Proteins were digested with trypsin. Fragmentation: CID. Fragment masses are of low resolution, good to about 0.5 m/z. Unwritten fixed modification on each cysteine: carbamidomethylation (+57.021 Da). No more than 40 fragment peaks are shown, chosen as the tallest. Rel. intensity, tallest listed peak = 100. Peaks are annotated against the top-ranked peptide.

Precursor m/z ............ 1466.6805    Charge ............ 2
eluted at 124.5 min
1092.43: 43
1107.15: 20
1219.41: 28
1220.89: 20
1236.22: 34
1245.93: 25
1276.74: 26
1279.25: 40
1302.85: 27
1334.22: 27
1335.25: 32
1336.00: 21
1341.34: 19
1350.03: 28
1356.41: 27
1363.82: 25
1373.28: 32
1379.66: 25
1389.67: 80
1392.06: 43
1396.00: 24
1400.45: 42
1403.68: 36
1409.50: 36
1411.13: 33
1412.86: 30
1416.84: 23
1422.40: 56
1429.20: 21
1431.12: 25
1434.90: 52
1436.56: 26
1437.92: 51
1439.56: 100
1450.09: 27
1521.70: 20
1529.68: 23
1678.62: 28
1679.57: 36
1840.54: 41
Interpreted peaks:
mz,ion
1092.43,y(9)
1678.62,y(15)
1107.15,b(10)
1341.34,b(12) +FS
1840.54,b(17)
1236.22,b(11)-H2O
1679.57,y(15) iso1
Plausible peptides:
* GDEVIEYDGEFSADTLVEFLLDVLED: 15%
* GDEVIEYDGEFSADTIVEFLLDVLED: 15%
These differ only by I and L, which have the same mass.
Precursor neutral mass: 2931.346 Da